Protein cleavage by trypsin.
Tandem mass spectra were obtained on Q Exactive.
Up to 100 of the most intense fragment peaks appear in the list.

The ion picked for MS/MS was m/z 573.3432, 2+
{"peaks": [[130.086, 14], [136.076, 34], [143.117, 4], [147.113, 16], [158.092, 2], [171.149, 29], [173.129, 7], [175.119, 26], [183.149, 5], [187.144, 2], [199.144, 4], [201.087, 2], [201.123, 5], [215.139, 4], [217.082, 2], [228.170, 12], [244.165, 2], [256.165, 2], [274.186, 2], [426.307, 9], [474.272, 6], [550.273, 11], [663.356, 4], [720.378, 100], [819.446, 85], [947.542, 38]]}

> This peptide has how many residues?
11 residues.

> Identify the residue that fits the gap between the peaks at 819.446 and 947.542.
The gap is 128.096, which matches lysine (K), residue mass 128.095.

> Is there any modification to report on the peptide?
No modifications to list.

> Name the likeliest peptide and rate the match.
- VVKVGINGFGR (prob. 99%)

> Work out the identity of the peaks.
{"y1-17": 158.092, "a2": 171.149, "y1": 175.119, "b2": 199.144, "int VK": 228.170, "b4": 426.307, "y9^2+": 474.272, "y5": 550.273, "y6": 663.356, "y7": 720.378, "y8": 819.446, "y9": 947.542}

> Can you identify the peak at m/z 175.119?
m/z 175.119, ion y1, the last residue (R), charge 1+.

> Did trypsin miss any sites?
Yes: after K3 (1 in all).